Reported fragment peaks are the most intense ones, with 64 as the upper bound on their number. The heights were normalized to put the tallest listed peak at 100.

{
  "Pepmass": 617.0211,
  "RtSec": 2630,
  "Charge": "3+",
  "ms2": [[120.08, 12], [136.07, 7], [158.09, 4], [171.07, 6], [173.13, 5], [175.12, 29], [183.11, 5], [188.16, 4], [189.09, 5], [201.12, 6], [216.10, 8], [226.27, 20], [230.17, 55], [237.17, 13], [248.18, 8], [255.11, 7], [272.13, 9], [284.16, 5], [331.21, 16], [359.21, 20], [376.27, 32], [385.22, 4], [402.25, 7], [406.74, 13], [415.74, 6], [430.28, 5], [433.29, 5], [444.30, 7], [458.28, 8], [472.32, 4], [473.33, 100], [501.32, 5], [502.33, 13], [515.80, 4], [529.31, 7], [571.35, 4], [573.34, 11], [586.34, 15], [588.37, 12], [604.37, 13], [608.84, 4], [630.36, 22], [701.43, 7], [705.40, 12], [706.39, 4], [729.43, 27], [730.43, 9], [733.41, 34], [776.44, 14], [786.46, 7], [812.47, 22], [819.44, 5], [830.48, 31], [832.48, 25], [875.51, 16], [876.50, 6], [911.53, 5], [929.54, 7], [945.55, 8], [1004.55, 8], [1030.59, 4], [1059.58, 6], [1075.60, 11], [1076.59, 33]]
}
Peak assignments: 376.27 (y1), 473.33 (y2), 237.17 (y2 2+), 604.37 (y3), 819.44 (y5), 331.21 (b1), 444.30 (b2), 573.34 (b3), 630.36 (b4), 729.43 (b5), 830.48 (b6), 929.54 (b7), 1030.59 (b8), 812.47 (b6-H2O), 911.53 (b7-H2O), 230.17 (intact tag)
Interpretation: (+229.16)-TIEGVTVTSQMPK(+229.16) (prob. 99%)
Chemical formula: C75[13C]8H143N17[15N]2O25S | Precursor mass error: -1.0 ppm | Explained intensity: 44% | Protein: AP-3 complex subunit mu-2 (AP3M2, P53677) | Protein positions: 304-316 | Species: Homo sapiens

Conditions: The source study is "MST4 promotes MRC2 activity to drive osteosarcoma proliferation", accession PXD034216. This sample is of Homo sapiens origin. Proteins were subjected to digestion with trypsin. Mass spectrometer Orbitrap Fusion, fragmentation HCD.